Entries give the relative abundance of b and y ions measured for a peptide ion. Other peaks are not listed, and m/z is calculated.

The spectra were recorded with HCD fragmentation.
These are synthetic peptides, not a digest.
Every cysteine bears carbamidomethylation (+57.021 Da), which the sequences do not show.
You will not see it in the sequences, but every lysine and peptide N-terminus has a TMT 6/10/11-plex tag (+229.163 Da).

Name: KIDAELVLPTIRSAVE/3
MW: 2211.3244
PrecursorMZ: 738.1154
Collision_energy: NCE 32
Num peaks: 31
148.060 4 y1
247.129 2 y2
294.218 3 b1²⁺
350.760 4 b2²⁺
408.273 69 b3²⁺
436.745 11 y8²⁺
443.792 6 b4²⁺
493.287 3 y9²⁺
508.313 54 b5²⁺
561.299 1 y5
564.855 81 b6²⁺
587.428 2 b1
614.389 100 b7²⁺
670.931 48 b8²⁺
674.383 2 y6
769.982 2 b10²⁺
775.431 4 y7
815.539 2 b3
872.484 78 y8
983.609 1 b14²⁺
985.568 22 y9
1015.619 4 b5
1033.143 2 b15²⁺
1084.636 12 y10
1128.703 5 b6
1197.720 5 y11
1227.771 6 b7
1326.763 2 y12
1340.855 2 b8
1397.800 9 y13
1512.827 1 y14

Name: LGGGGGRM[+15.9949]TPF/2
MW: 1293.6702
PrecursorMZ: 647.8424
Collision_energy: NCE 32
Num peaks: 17
166.086 1 y1
263.139 100 y2
343.254 63 b1
364.187 9 y3
392.735 38 b7²⁺
400.276 15 b2
457.297 6 b3
466.253 15 b8²⁺
514.319 5 b4
516.777 22 b9²⁺
565.303 4 b10²⁺
571.340 5 b5
628.362 5 b6
784.463 3 b7
895.409 3 y9
952.431 14 y10
1032.546 1 b9

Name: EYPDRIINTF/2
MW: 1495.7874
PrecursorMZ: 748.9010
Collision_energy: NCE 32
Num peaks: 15
166.086 11 y1
267.134 23 y2
359.213 78 b1
445.732 34 b5²⁺
522.276 72 b2
558.816 14 b7²⁺
615.838 25 b8²⁺
666.361 51 b9²⁺
734.356 87 b4
763.446 100 y6
890.457 9 b5
975.526 68 y8
1116.625 9 b7
1138.589 79 y9
1230.668 12 b8

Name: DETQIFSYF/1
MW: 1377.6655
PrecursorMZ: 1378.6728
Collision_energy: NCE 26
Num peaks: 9
345.197 6 b1
416.182 2 y3
474.240 9 b2
575.287 11 b3
703.346 55 b4
816.430 100 b5
963.498 96 b6
1050.531 70 b7
1213.594 48 b8

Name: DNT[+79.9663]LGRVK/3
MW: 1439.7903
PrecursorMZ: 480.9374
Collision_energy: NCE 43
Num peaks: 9
316.226 3 y3²⁺
344.737 18 y4²⁺
345.197 37 b1
376.276 100 y1
401.279 20 y5²⁺
459.240 36 b2
475.344 48 y2
548.807 4 y7²⁺
688.467 6 y4

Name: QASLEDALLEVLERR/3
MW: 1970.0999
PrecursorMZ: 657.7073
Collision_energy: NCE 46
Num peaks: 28
166.114 36 y2²⁺
175.119 100 y1
230.635 1 y3²⁺
287.177 3 y4²⁺
331.220 14 y2
336.711 14 y5²⁺
358.229 46 b1
429.266 34 b2
457.775 8 y7²⁺
460.263 4 y3
514.317 6 y8²⁺
516.298 73 b3
549.835 19 y9²⁺
573.347 6 y4
607.349 2 y10²⁺
629.382 39 b4
672.415 7 y5
758.425 22 b5
771.928 1 y13²⁺
801.458 7 y6
807.446 1 y14²⁺
873.452 74 b6
914.542 5 y7
944.489 28 b7
1057.573 8 b8
1098.663 1 y9
1170.657 1 b9
1299.699 1 b10

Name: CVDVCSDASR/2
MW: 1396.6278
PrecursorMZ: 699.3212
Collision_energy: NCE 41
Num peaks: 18
175.119 62 y1
262.151 9 y2
333.188 96 y3
390.201 47 b1
448.215 5 y4
489.269 14 b2
535.247 7 y5
604.296 100 b3
695.278 7 y6
703.365 34 b4
794.346 54 y7
863.395 11 b5
909.373 10 y8
950.427 3 b6
1008.441 12 y9
1065.454 27 b7
1136.491 4 b8
1223.523 7 b9

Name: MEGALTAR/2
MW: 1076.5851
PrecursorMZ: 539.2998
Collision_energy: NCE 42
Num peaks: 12
175.119 100 y1
246.156 4 y2
347.204 5 y3
361.211 12 b1
460.288 3 y4
490.253 11 b2
547.275 18 b3
588.346 23 y6
618.312 51 b4
717.389 16 y7
731.396 25 b5
832.444 7 b6